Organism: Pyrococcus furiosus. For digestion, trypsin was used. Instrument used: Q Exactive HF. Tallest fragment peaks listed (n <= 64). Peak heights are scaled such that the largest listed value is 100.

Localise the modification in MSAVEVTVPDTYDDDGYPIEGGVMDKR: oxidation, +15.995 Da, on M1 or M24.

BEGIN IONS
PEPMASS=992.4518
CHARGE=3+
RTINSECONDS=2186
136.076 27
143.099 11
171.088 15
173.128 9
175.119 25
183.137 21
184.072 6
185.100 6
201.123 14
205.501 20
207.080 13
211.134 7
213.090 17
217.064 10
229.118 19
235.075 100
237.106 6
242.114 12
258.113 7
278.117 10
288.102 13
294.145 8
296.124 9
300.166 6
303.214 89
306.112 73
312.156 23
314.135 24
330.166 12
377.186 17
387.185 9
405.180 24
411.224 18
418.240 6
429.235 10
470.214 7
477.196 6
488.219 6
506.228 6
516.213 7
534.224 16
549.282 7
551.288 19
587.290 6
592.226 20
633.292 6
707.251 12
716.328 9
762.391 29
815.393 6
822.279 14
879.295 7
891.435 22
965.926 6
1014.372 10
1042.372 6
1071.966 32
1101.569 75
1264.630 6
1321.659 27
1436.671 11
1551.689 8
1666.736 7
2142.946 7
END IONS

Fits M1, not M24: b2 at 235.075, b3 at 306.112 and y10 at 1101.569. M1 is the site: M(ox)SAVEVTVPDTYDDDGYPIEGGVMDKR.

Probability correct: 0.99
Fragment matches: 136.076: Imm-Y, 173.128: int VT-CO, 175.119: y1, 201.123: int VT, 207.080: a2, 217.064: b2-H2O, 229.118: int VE, 235.075: b2, 242.114: b3-CH4SO, 278.117: a3, 288.102: b3-H2O, 296.124: int PDT-H2O, 303.214: y2, 306.112: b3, 312.156: int VPD, 314.135: int PDT, 330.166: int EVT, 377.186: a4, 387.185: int SAVE, 405.180: b4, 418.240: y3, 429.235: int VEVT, 477.196: int PDTY, 506.228: a5, 516.213: b5-H2O, 534.224: b5, 549.282: y4, 551.288: y10++, 592.226: int PDTYD, 633.292: b6, 707.251: int PDTYDD, 716.328: b7-H2O, 762.391: y7, 815.393: b8-H2O, 891.435: y8, 965.926: y17++, 1071.966: y19++, 1101.569: y10, 1264.630: y11, 1321.659: y12, 1436.671: y13, 1666.736: y15, 2142.946: y19